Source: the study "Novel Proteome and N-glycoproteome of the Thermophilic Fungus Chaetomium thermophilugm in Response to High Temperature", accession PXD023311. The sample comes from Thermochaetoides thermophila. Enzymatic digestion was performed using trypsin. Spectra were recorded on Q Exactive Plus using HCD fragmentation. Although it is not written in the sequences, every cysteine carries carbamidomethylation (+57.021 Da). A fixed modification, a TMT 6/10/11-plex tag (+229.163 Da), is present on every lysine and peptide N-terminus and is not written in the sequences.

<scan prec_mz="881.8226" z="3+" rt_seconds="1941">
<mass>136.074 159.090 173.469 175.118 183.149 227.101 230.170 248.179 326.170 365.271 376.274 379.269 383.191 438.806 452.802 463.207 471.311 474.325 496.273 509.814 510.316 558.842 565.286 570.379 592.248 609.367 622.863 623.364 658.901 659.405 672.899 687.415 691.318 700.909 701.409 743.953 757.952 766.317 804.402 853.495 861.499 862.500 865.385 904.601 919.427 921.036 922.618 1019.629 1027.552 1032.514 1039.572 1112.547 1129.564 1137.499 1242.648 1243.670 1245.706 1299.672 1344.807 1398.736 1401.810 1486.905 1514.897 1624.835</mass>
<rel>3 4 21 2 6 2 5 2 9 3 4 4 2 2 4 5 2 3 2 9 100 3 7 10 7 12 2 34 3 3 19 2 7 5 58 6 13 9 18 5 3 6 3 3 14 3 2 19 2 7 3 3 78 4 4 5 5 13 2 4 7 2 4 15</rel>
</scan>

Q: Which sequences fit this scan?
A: KGLFDPEVGIPLDLVEQCR, confident, 99%

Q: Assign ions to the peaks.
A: {"b5++": 510.316, "y9+": 1129.564, "b9++": 701.409, "b7++": 623.364, "b8++": 672.899, "b5+": 1019.629, "y6+": 804.402, "y14+": 1624.835, "y7+": 919.427, "b10++": 757.952, "y11+": 1299.672, "PEV internal": 326.170, "b9+": 1401.810, "y8+": 1032.514, "y9++": 565.286, "y4+": 592.248, "y5+": 691.318, "y3+": 463.207, "whole tag": 230.170, "b4++": 452.802, "b10+": 1514.897, "b3++": 379.269, "y12+": 1398.736, "y10+": 1242.648, "b6++": 558.842, "y9-NH3+": 1112.547, "b4+": 904.601, "y1+": 175.118, "PEVG internal": 383.191, "PE internal": 227.101, "PEVGI internal": 496.273, "a10+": 1486.905}